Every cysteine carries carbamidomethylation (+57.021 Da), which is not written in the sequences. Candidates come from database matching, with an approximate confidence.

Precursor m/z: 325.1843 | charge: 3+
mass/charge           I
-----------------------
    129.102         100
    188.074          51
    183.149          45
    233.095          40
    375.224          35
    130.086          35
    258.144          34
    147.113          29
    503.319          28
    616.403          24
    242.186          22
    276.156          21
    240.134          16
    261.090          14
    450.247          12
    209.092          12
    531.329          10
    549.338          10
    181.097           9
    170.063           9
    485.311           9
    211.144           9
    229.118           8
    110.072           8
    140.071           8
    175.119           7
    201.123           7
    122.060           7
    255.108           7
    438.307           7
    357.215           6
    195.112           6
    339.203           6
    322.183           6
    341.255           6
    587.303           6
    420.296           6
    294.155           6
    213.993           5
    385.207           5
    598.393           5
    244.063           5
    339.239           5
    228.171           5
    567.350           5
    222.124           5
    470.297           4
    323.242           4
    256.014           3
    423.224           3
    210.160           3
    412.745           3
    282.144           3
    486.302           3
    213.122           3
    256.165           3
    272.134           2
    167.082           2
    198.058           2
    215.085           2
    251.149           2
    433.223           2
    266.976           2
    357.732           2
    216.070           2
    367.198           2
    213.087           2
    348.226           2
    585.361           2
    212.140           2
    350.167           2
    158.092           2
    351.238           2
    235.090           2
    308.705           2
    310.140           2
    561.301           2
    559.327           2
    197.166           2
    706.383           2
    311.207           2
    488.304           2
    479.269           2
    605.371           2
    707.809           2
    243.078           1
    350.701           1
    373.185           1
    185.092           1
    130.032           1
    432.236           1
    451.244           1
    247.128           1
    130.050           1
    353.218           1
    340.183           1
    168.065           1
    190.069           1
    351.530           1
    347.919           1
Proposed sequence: MEPLKVEK
Confidence in the match: 0.99
PTMs: none; Molecular formula: C43H76N10O13S; Taxon: Homo sapiens; Measured neutral mass: 972.531 Da; Order not shown by the fragments: M1-E2
Fragment matches:
129.102,y1-H2O
130.086,y1-NH3
147.113,y1
233.095,a2
243.078,b2-H2O
258.144,y2-H2O
261.090,b2
276.156,y2
308.705,y5++
339.239,int. PLK
341.255,int. LKV
348.226,y6-H2O++
357.215,y3-H2O
375.224,y3
412.745,y7-H2O++
438.307,int. PLKV
470.297,int. LKVE
485.311,y4-H2O
503.319,y4
567.350,int. PLKVE
598.393,y5-H2O
616.403,y5

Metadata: The origin of the sample is Homo sapiens. Protein cleavage by trypsin. Fragmented using HCD.